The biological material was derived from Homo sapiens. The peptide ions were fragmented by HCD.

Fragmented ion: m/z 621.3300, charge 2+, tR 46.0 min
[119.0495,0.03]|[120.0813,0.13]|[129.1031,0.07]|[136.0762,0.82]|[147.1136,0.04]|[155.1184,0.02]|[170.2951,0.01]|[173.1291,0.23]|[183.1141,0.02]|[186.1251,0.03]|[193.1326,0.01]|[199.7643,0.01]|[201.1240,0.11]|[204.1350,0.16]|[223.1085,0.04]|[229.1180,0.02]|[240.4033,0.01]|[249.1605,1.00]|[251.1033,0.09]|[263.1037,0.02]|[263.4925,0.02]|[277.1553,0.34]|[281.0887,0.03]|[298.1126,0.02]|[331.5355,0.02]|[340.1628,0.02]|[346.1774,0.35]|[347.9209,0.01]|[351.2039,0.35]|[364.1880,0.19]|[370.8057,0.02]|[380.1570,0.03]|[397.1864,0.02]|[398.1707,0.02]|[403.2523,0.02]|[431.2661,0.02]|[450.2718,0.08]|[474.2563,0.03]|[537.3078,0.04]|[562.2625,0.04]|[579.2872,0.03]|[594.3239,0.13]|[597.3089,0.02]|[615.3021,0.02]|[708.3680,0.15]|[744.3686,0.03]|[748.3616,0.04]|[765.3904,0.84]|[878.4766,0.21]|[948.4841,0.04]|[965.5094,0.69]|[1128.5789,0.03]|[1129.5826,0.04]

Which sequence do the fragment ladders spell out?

Precursor m/z 621.3300 at 2+ works out to 1240.645 Da neutral mass.

y series, read from the C-terminus, beginning at water plus a proton (19.018):
y1 147.1136: +128.0958 = K
y2 204.1350: +57.0214 = G
y3 351.2039: +147.0689 = F
y4 450.2718: +99.0679 = V
y5 537.3078: +87.0360 = S
y6 594.3239: +57.0161 = G
y7 708.3680: +114.0441 = N
y8 765.3904: +57.0224 = G
y9 878.4766: +113.0862 = L/I
y10 965.5094: +87.0328 = S
y11 1128.5789: +163.0695 = Y
Intact peptide (MH+) less the final y ion: 113.07 = L/I

We read the b series from the N-terminus, starting from a proton (1.007):
b2 277.1553: +276.1480 = a mass that would fit L/I + Y
b3 364.1880: +87.0327 = S

Calculated mass 1240.645 Da; matched peptide LYSIGNGSVFGK. These steps cannot tell L from I.

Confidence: 99%
Ion assignments: 120.0813 -> immonium F, 129.1031 -> y1-18, 136.0762 -> immonium Y, 147.1136 -> y1, 173.1291 -> int. SI-28, 183.1141 -> int. SI-18, 186.1251 -> y2-18, 201.1240 -> int. SI, 204.1350 -> y2, 223.1085 -> int. YS-28, 249.1605 -> a2, 251.1033 -> int. YS, 277.1553 -> b2, 346.1774 -> b3-18, 351.2039 -> y3, 364.1880 -> b3, 450.2718 -> y4, 474.2563 -> y10-18^2, 537.3078 -> y5, 594.3239 -> y6, 708.3680 -> y7, 748.3616 -> y8-17, 765.3904 -> y8, 878.4766 -> y9, 948.4841 -> y10-17, 965.5094 -> y10, 1128.5789 -> y11, 1129.5826 -> y11+i